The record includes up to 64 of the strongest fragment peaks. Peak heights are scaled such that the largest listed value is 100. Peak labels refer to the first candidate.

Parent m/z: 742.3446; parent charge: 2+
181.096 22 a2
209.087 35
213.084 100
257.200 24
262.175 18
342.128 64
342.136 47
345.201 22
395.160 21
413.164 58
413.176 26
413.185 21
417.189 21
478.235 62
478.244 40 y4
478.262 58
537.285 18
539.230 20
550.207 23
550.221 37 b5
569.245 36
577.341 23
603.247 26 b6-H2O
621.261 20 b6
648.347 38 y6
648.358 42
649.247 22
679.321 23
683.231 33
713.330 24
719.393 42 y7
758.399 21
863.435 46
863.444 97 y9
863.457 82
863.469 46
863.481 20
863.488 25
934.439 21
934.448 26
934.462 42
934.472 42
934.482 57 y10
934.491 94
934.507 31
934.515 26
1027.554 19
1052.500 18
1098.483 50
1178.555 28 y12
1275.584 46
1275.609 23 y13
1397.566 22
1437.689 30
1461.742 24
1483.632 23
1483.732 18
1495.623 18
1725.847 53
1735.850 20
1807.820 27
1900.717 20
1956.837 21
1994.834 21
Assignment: (-17.03)-QPPDEAGSAAVCLRS
Confidence in the match: 99%
Mods: cyclisation to pyroglutamate on the N-terminus
Monoisotopic mass: 1482.6773 Da
Mass error: -1.8 ppm
Share of listed intensity explained: 19%
Bonds covered: 7 of 14
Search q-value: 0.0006
Organism: Homo sapiens
Measured neutral mass: 1482.675 Da
Residues whose order the peaks leave open: Q1-P2, D4-E5, G7-S8, A10-V11, C12-S15

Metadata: Material from Homo sapiens was analysed. The sample: run type: fraction series; strain: IHW09090; material: HLA-homozygous B lymphoblastoid cells; medium: RPMI with 15% fetal bovine serum and sodium pyruvate; extract: HLA-DQ-bound peptides (SPVL3 antibody affinity eluate); fraction: RP-HPLC fraction 19. Which protease was used? None; the peptides were measured undigested. The mass spectrometer was TripleTOF 5600.